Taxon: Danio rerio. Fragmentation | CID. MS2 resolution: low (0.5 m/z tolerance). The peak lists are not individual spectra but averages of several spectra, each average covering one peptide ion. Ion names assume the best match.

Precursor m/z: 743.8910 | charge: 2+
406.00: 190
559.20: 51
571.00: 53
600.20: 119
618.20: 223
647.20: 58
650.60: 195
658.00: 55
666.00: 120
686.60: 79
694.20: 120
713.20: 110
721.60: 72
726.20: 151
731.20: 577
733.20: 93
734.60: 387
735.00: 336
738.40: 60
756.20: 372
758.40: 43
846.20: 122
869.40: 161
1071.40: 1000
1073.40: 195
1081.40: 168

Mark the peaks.
y4 (406.00); y6 +PD (618.20); y7 +L (731.20); y8 +D (846.20); y10 +PQ (1071.40); y12(2+) +TK (650.60); y13(2+) +S (694.20); b7 (756.20); b8 +L (869.40); b10 +PD (1081.40); y7-H2O (713.20); b7-H2O (738.40); y11(2+) or y6-H2O (600.20); parent-H2O(2+) (734.60)

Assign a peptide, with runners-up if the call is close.
VSTKPQDLPDSTAK
Confidence: 0.99

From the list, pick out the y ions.
y4, y6, y7, y8, y10, y12 and y13.